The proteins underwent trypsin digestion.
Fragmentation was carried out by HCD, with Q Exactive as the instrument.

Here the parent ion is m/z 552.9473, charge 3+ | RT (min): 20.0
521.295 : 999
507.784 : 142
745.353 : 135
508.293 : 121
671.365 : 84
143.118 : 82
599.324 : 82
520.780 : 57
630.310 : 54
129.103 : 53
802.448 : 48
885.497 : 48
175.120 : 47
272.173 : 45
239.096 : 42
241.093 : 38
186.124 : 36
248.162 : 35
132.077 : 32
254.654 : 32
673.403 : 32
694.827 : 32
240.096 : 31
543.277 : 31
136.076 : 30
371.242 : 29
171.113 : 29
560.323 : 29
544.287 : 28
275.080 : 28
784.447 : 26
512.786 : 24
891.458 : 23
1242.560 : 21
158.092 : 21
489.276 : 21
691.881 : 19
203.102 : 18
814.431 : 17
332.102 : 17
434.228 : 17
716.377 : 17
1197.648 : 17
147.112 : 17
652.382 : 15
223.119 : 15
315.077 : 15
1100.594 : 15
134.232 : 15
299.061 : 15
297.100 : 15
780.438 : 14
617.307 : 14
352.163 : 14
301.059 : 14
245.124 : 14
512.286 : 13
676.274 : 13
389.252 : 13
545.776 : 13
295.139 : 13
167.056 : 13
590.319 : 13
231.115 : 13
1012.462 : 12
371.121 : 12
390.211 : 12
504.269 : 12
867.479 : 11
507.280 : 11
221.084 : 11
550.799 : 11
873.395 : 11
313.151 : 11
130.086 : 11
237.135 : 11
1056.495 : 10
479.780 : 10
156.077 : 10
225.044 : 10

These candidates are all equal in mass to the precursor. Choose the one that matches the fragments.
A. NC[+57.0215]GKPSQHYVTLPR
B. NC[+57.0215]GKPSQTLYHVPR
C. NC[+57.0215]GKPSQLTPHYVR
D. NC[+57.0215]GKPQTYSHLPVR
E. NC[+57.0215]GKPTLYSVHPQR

It is B, NC[+57.0215]GKPSQTLYHVPR. How many b and y ions does each candidate match? 11 for A, 18 for B, 11 for C, 10 for D and 8 for E.

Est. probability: 99%
Fragment matches: imm Y 136.076, y(1)-NH3 158.092, y(1) 175.120, y(3)(2+) 186.124, y(4)(2+) 254.654, y(2) 272.173, b(2) 275.080, internal PSQ-H2O 295.139, internal PSQ 313.151, b(3)-NH3 315.077, b(3) 332.102, y(3) 371.242, y(8)(2+) 507.280, y(4) 508.293, y(9)(2+) 550.799, y(10)-H2O(2+) 590.319, y(10)(2+) 599.324, y(5) 671.365, y(12)(2+) 691.881, y(6) 784.447, y(7)-H2O 867.479, b(8) 873.395, y(7) 885.497, y(9) 1100.594, y(10) 1197.648